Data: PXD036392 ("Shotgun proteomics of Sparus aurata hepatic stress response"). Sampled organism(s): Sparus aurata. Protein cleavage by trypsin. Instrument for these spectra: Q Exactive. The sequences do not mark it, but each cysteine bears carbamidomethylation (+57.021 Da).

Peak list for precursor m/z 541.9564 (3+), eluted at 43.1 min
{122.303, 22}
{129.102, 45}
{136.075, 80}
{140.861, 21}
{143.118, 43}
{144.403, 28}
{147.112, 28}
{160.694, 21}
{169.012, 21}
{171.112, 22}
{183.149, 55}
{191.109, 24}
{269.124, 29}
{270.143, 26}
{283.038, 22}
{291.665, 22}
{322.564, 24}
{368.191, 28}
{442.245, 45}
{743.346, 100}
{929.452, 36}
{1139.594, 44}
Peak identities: 147.11 [y1 +K], 743.35 [y6], 929.45 [y8 +SV], 171.11 [b2 +VA], 129.10 [y1-H2O], 368.19 [b4-H2O], 143.12 [a2]
Best hit: VANTVPLSVPHCTTK
How sure: highly likely, 90%
Alternatives: n/a
Formula: C70H118N20O22S
Calculated monoisotopic mass: 1622.8450 Da
Share of listed intensity explained: 38%
Organism: Sparus aurata